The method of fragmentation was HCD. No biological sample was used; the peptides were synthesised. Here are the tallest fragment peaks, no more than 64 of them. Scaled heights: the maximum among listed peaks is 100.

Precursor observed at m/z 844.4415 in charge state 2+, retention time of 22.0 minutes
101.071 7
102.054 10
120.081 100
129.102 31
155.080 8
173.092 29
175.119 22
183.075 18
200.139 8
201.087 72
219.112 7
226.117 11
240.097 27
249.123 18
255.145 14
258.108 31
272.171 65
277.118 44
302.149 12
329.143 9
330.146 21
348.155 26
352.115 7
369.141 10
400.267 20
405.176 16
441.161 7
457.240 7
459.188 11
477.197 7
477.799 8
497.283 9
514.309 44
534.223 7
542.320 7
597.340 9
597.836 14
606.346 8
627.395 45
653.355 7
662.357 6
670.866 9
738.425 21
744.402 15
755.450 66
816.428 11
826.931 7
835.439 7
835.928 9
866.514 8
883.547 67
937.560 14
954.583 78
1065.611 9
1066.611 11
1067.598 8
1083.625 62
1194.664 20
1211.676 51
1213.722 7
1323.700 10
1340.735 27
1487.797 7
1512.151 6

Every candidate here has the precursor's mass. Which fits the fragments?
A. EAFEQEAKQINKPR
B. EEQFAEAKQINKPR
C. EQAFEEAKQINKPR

Result: A, EAFEQEAKQINKPR.

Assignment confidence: 99%
Ion assignments: 175.119: y_1, 272.171: y_2, 400.267: y_3, 514.309: y_4, 627.395: y_5, 755.450: y_6, 883.547: y_7, 954.583: y_8, 477.799: y_8 2+, 1083.625: y_9, 542.320: y_9 2+, 1211.676: y_10, 606.346: y_10 2+, 1340.735: y_11, 670.866: y_11 2+, 1487.797: y_12, 744.402: y_12 2+, 201.087: b_2, 348.155: b_3, 477.197: b_4, 255.145: y_2-NH3, 497.283: y_4-NH3, 738.425: y_6-NH3, 866.514: y_7-NH3, 937.560: y_8-NH3, 1065.611: y_9-H2O, 1194.664: y_10-NH3, 597.340: y_10-H2O 2+, 597.836: y_10-NH3 2+, 1323.700: y_11-NH3, 662.357: y_11-NH3 2+, 183.075: b_2-H2O, 330.146: b_3-H2O, 459.188: b_4-H2O, 102.054: a_1, 173.092: a_2, 835.439: parent-H2O 2+, 835.928: parent-NH3 2+, 200.139: internal AK, 219.112: internal AF, 240.097: internal EQ-H2O, 249.123: internal FE-CO, 258.108: internal EQ, 277.118: internal FE, 329.143: internal QEA, 405.176: internal FEQ, 457.240: internal QEAK, 101.071: Q immonium, 120.081: F immonium, 1066.611: y_9-H2O isotope